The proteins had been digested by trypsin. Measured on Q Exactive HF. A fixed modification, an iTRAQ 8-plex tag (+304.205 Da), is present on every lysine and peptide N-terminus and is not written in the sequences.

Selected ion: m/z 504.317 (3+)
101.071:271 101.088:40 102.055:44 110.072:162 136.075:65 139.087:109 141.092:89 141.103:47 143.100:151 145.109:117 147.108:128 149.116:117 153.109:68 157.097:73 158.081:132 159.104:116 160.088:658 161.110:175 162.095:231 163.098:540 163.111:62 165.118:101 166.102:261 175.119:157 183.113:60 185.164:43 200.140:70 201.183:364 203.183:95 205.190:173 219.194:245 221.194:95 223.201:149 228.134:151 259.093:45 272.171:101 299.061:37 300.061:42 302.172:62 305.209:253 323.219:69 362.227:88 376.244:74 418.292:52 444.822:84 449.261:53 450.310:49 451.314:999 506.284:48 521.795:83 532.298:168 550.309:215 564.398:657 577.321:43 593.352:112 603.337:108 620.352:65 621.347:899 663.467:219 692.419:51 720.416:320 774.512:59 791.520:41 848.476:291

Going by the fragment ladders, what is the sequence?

For the precursor at m/z 504.317 in charge state 3+, the neutral mass is 1509.929 Da.

y series, C-terminal residue first, counted from water plus a proton (19.018):
y1 451.314: +432.296 = K(+304.21)
y2 564.398: +113.084 = L/I
y3 663.467: +99.069 = V
y4 791.520: +128.053 = Q
From the last y ion to the intact peptide (MH+): 719.42 = residues not identified by this step

b series, reading in from the N-terminus, initial value a proton (1.007):
b1 362.227: +361.220 = G with the terminal +304.21
b2 449.261: +87.034 = S
b3 550.309: +101.048 = T
b4 621.347: +71.038 = A
b5 720.416: +99.069 = V
b6 848.476: +128.060 = Q
Last b -> MH+ - H2O (whole peptide): 644.45 = residues not identified by this step

So the match is GSTAVQVLK, and its mass works out to 1509.934 Da. The masses do not tell L from I, so that choice is not read from the ladders.

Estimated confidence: confident, 99%
Fragment assignments: immonium Q = 101.07, whole tag = 305.21, b1 = 362.23, b2 = 449.26, y1 = 451.31, b3-H2O = 532.30, b3 = 550.31, y2 = 564.40, a4 = 593.35, b4-H2O = 603.34, b4 = 621.35, y3 = 663.47, a5 = 692.42, b5 = 720.42, y4 = 791.52, b6 = 848.48